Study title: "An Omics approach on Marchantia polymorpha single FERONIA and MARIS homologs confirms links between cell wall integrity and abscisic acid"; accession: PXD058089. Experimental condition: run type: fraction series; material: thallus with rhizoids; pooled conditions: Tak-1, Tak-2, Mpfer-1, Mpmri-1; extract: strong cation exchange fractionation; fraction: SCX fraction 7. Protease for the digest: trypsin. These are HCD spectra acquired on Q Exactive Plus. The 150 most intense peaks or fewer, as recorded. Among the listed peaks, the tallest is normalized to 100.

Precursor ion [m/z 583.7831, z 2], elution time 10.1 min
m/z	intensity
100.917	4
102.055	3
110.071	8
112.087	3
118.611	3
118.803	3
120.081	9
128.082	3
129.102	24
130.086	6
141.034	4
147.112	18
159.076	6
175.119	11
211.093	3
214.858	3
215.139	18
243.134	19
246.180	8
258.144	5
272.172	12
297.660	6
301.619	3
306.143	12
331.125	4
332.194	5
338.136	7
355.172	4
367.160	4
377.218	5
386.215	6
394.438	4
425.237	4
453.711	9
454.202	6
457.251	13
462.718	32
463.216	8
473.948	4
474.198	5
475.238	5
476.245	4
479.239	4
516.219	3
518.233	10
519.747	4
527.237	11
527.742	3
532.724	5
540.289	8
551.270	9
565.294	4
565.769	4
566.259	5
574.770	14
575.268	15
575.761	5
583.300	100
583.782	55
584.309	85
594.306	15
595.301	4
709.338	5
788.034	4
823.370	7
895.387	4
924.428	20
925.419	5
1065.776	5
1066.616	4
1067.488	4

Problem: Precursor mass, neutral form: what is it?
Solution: 1165.552 Da, calculated as (m/z − 1.00728) × 2.

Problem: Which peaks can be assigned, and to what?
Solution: [(175.119, "y1+"), (272.172, "y2+"), (386.215, "y3+"), (457.251, "y4+"), (594.306, "y5+"), (297.660, "y5++"), (709.338, "y6+"), (355.172, "y6++"), (924.428, "y8+"), (462.718, "y8++"), (527.237, "y9++"), (243.134, "b2+"), (895.387, "b8+"), (453.711, "y8-H2O++"), (454.202, "y8-NH3++"), (518.233, "y9-H2O++"), (215.139, "a2+"), (574.770, "p-H2O++"), (575.268, "p-NH3++"), (583.782, "p++"), (331.125, "int(TND)"), (102.055, "E immonium"), (110.071, "H immonium"), (112.087, "R-NH3 immonium"), (463.216, "y8++ M+1"), (527.742, "y9++ M+1")]

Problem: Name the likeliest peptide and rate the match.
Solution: LETNDHANPR, probability 99%